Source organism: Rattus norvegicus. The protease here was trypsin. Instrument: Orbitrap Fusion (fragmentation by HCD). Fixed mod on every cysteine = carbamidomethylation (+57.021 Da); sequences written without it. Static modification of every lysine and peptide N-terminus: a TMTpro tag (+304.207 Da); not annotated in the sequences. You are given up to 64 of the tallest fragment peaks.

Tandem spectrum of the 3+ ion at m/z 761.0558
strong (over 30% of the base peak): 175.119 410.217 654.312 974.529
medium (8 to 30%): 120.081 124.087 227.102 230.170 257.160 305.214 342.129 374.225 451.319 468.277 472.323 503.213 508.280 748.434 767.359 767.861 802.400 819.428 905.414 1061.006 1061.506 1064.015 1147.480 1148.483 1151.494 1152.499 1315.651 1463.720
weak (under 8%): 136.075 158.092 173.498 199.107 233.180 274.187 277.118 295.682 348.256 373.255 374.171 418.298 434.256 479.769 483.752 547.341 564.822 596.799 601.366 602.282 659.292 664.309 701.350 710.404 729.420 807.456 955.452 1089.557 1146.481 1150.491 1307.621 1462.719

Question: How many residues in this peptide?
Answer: 16 residues in total.

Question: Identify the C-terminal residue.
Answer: That is arginine (R).

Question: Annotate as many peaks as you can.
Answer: 120.081 is Imm-F; 158.092 is y_1-NH3; 175.119 is y_1; 199.107 is int(PE-CO); 227.102 is int(PE); 257.160 is y_2-NH3; 274.187 is y_2; 277.118 is int(EF); 295.682 is b_2^2; 305.214 is tag ion; 342.129 is int(PED); 373.255 is y_3; 374.171 is int(FPE); 410.217 is b_4^2; 434.256 is b_1; 472.323 is y_4; 483.752 is b_5^2; 503.213 is int(PEFE); 596.799 is b_7^2; 601.366 is y_5; 602.282 is int(PEFEV); 654.312 is b_8^2; 701.350 is int(PEFEVV); 748.434 is y_6; 767.359 is b_10^2; 767.861 is b_10^2 iso1; 802.400 is b_4-NH3; 819.428 is b_4; 905.414 is b_12^2; 974.529 is y_8; 1089.557 is y_9; 1307.621 is b_8; 1315.651 is y_11; 1462.719 is y_12; 1463.720 is y_12 iso1

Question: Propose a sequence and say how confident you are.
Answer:
1) ERNDFPEDPEFEVVVR - 0.90

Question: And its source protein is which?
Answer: Phosphatidylinositol 4-kinase type 2-alpha (Pi4k2a, Q99M64), residues 99 to 114.